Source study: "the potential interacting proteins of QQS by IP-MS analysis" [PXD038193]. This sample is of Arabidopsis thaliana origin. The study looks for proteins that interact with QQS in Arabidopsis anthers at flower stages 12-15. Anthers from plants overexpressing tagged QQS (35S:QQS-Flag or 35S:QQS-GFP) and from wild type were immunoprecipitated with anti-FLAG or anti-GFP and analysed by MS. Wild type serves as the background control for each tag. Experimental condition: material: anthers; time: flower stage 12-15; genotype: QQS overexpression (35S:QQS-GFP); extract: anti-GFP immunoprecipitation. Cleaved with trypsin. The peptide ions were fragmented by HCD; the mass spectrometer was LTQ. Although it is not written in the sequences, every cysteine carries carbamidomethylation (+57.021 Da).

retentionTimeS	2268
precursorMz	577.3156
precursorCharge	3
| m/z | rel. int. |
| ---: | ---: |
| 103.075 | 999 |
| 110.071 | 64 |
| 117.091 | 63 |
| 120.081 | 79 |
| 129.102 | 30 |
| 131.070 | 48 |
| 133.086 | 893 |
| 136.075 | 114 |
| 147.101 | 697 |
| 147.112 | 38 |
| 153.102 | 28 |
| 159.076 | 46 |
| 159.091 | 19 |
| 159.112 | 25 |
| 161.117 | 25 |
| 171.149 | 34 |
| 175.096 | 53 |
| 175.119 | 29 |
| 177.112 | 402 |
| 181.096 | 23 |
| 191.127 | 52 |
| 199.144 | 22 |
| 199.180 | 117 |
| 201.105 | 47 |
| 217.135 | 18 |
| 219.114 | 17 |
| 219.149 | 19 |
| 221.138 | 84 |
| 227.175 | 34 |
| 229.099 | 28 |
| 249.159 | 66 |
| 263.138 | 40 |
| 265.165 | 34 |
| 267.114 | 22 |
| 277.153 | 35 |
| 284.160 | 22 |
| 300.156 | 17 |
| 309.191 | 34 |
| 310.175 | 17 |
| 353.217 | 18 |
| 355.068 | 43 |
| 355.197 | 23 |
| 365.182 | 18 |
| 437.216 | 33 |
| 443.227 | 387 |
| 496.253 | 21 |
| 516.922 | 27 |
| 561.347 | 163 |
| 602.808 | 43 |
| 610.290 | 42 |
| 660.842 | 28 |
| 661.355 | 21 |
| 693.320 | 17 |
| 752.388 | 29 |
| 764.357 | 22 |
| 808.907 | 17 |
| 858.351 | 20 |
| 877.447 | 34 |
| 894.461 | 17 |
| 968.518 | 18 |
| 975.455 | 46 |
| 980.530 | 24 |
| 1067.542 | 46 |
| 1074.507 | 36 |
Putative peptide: IIDAIHSGSLLNASYR
Assignment confidence: 0.90
Formula: C76H124N22O24
Cleavages seen: 9 of 15
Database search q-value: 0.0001
Neutral mass: 1728.925 Da
Identified fragments: 175.119: y1, 496.253: y4, 610.290: y5, 980.530: y9, 1067.542: y10, 602.808: y11++, 752.388: y14++, 808.907: y15++, 227.175: b2, 894.461: b9, 199.180: a2, 110.071: imm. H, 136.075: imm. Y